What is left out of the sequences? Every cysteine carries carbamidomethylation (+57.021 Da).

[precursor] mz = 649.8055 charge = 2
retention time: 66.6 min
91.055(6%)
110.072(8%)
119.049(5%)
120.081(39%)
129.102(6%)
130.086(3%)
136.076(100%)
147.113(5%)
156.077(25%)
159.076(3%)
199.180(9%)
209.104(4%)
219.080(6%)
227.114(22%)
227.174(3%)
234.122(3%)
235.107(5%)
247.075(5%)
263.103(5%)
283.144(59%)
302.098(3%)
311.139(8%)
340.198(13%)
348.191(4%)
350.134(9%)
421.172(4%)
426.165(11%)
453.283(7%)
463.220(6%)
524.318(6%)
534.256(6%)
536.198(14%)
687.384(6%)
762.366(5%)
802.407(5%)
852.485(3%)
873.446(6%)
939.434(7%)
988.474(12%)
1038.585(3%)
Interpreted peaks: 156.077 y1 +H, 227.114 y2 +A, 340.198 y3 +I, 453.283 y4 +L, 524.318 y5 +A, 687.384 y6 +Y, 802.407 y7 +D, 873.446 y8 +A, 988.474 y9 +D, 311.139 b2 +YF, 426.165 b3 +D, 209.104 y2-H2O, 283.144 a2, 199.180 int LI-CO, 227.174 int LI, 235.107 int YA, 263.103 int FD, 302.098 int DAD, 348.191 int YAL, 350.134 int ADY, 421.172 int ADYA, 463.220 int DYAL, 110.072 imm. H, 120.081 imm. F, 136.076 imm. Y
Proposed peptide: YFDADYALIAH (prob. 99%)
Modifications: none
Molecular formula: C62H83N13O18
Error: -1.1 ppm
Cleavages seen: 9 of 10
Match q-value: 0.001
From protein: Endoglucanase E (PBR_1985, D8DWF3)
Taxon: Segatella baroniae
Measured neutral mass: 1297.596 Da
Peptide ends: one end was not made by the enzyme
Stretches of unproven order: Y1-F2

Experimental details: The sample analysed here came from Segatella baroniae B14. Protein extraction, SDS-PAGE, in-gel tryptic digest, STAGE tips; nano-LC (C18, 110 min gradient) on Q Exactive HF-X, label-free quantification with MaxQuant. Conditions of this sample: strain: B14; material: cells; medium: M2-B. Cleavage enzyme: trypsin. The data were collected using HCD fragmentation.